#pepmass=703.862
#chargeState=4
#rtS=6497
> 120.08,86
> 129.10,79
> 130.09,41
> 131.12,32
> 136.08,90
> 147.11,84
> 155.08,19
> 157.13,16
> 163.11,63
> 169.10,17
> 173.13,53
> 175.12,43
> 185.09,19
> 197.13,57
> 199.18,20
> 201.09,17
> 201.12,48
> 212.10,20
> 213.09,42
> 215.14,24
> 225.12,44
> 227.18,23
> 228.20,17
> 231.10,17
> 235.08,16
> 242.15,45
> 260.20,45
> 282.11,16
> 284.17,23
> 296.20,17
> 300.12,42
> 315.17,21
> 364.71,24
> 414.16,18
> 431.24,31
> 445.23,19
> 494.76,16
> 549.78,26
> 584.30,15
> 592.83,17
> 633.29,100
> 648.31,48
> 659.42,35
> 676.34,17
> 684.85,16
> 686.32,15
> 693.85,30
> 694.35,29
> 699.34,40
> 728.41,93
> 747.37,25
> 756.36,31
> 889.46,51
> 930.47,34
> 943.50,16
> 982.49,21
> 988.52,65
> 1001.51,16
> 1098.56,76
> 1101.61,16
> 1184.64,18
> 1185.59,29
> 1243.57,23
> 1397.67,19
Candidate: LQPHNLADVLTVNPDSPASDPTVFHK
Assignment confidence: very high, 99%
Mods: none
Molecular formula: C125H194N34O40
Monoisotopic mass: 2811.4192 Da
Cleavages seen: 14 of 25
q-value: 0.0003
Protein: Non-receptor tyrosine-protein kinase TYK2 (TYK2, P29597)
Location: 869-894
Organism: Homo sapiens
Annotated peaks:
120.08: Imm-F
129.10: y1-H2O
130.09: y1-NH3
147.11: y1
169.10: PA internal
173.13: TV-CO internal
185.09: SP internal
197.13: LT-H2O internal
201.12: TV internal
212.10: NP internal
213.09: PD internal
215.14: LT internal
225.12: b2-NH3
242.15: b2
282.11: PDS-H2O internal
284.17: y2
300.12: PDS internal
315.17: TVN internal
364.71: y6++
414.16: NPDS internal
431.24: y3
445.23: b8++
494.76: b9++
549.78: y10++
584.30: y11-H2O++
592.83: b11-H2O++
648.31: PHNLAD internal
699.34: y13++
728.41: y6
756.36: y14++
889.46: b8
930.47: y8
988.52: b9
1001.51: y9
1098.56: y10
1101.61: b10
1184.64: b11-H2O
1185.59: y11
1397.67: y13

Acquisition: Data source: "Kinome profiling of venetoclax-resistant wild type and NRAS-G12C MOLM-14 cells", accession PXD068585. Source organism: Homo sapiens. Recorded for this sample: strain: MOLM-14; material: cells; genotype: NRAS G12C; extract: multiplexed kinase inhibitor bead enrichment. Proteins were subjected to digestion with trypsin. MS2 spectra: HCD, acquired on Q Exactive HF.